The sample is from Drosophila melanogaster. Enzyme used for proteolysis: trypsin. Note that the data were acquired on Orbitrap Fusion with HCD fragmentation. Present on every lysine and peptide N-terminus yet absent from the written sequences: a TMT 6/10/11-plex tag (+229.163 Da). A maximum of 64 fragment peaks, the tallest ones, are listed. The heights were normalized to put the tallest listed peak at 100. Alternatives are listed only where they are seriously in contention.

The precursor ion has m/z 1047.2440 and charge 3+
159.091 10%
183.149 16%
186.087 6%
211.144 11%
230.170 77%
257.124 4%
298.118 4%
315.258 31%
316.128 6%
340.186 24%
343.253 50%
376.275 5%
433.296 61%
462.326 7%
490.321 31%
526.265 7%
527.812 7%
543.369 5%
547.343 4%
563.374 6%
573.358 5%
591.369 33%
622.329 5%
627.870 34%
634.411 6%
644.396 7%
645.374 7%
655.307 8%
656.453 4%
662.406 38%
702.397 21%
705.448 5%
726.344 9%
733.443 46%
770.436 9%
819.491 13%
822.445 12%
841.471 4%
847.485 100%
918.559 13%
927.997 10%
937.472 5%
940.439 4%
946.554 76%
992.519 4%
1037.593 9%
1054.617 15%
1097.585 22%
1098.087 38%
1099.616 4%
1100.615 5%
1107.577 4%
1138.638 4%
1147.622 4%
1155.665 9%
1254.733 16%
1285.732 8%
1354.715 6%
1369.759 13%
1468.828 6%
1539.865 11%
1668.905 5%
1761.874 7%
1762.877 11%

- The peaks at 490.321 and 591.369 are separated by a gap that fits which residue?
  The separation is 101.048, consistent with threonine (T) at residue mass 101.048.

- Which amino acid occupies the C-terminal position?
  K, lysine.

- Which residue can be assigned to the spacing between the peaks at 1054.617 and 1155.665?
  Taking the difference yields 101.048, in agreement with threonine (T), residue mass 101.048.

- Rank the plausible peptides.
  IFTAANVPIEWEAVDVTPVRGPDGK (0.99)

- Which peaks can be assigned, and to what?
  159.091 (imm W) | 183.149 (internal-PI-CO) | 186.087 (internal-AN) | 211.144 (internal-PI) | 230.170 (tag ion) | 257.124 (internal-AAN) | 298.118 (internal-EW-H2O) | 315.258 (a1) | 316.128 (internal-EW) | 340.186 (internal-PIE) | 343.253 (b1) | 376.275 (y1) | 433.296 (y2) | 462.326 (a2) | 490.321 (b2) | 526.265 (internal-PIEW) | 527.812 (y8²⁺) | 563.374 (a3) | 573.358 (b3-H2O) | 591.369 (b3) | 622.329 (internal-PVRGPD) | 627.870 (y10²⁺) | 634.411 (a4) | 644.396 (b4-H2O) | 645.374 (y4) | 655.307 (internal-PIEWE) | 662.406 (b4) | 702.397 (y5) | 705.448 (a5) | 726.344 (internal-PIEWEA) | 733.443 (b5) | 770.436 (y13²⁺) | 819.491 (a6) | 841.471 (y6-NH3) | 847.485 (b6) | 918.559 (a7) | 927.997 (y15²⁺) | 946.554 (b7) | 992.519 (y16²⁺) | 1037.593 (y8-NH3) | 1054.617 (y8) | 1097.585 (y18²⁺) | 1098.087 (y18²⁺+i) | 1138.638 (y9-NH3) | 1155.665 (y9) | 1254.733 (y10) | 1285.732 (b10) | 1369.759 (y11) | 1468.828 (y12) | 1539.865 (y13) | 1668.905 (y14)